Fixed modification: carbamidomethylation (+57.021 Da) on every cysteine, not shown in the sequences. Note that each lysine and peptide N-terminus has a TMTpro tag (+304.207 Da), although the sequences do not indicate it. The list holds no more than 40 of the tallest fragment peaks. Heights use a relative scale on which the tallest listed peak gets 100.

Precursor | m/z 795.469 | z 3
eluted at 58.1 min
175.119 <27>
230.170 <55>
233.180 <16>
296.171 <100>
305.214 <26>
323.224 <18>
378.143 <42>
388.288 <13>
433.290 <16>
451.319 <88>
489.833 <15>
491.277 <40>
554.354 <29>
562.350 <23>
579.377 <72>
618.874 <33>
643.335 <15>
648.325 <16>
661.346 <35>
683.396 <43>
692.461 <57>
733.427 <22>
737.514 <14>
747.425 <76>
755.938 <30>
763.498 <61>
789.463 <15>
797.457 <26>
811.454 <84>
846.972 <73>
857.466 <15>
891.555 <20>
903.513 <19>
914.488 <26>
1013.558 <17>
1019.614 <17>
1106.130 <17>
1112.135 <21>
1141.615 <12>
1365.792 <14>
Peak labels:
451.319 → y1
579.377 → y2
692.461 → y3
763.498 → y4
891.555 → y5
1019.614 → y6
737.514 → b1
433.290 → b2^2
489.833 → b3^2
554.354 → b4^2
618.874 → b5^2
1365.792 → b6
683.396 → b6^2
747.425 → b7^2
811.454 → b8^2
846.972 → b9^2
903.513 → b10^2
562.350 → y2-NH3
789.463 → parent-H2O^3
305.214 → cleaved tag
ID: KQLEEEQQALQK
Confidence: high
Matched intensity: 58%
Bonds covered: 11 of 11
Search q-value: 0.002
Protein's organism: Homo sapiens
Observed mass: 2383.385 Da
Cleavage: one end was not made by the enzyme

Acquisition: Organism: Homo sapiens. Enzymatic digestion was performed using trypsin. The instrument was Orbitrap Exploris 480, and the fragmentation method was HCD.